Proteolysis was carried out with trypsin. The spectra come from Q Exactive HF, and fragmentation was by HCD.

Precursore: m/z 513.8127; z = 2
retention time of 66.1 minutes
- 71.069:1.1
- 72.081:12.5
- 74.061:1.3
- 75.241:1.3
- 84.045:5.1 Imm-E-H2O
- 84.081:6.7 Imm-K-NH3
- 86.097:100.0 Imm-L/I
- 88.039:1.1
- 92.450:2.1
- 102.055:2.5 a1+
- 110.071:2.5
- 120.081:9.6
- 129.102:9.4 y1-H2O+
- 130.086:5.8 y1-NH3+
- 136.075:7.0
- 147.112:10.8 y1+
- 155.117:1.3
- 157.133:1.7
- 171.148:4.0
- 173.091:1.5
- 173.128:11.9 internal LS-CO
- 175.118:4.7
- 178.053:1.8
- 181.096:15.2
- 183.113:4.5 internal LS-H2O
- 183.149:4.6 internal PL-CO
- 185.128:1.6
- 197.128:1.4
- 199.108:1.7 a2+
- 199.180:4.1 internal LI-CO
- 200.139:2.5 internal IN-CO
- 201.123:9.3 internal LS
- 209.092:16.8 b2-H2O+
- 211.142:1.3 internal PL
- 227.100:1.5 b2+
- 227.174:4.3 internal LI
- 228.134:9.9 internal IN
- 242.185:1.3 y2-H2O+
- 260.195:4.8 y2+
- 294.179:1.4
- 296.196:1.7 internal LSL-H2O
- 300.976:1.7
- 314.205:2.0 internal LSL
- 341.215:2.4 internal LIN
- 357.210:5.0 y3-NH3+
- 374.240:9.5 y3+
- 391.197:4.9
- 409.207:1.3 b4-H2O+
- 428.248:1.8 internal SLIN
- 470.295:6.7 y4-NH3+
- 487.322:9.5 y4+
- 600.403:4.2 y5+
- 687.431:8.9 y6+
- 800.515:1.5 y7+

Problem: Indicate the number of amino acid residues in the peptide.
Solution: The peptide is 9 residues long.

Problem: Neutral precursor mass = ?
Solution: It comes to 1025.611 Da, via (m/z − 1.00728) × 2.

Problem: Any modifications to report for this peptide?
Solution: None.

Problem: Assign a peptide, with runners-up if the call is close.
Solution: EPLSLINLK
Conf.: confident, 99%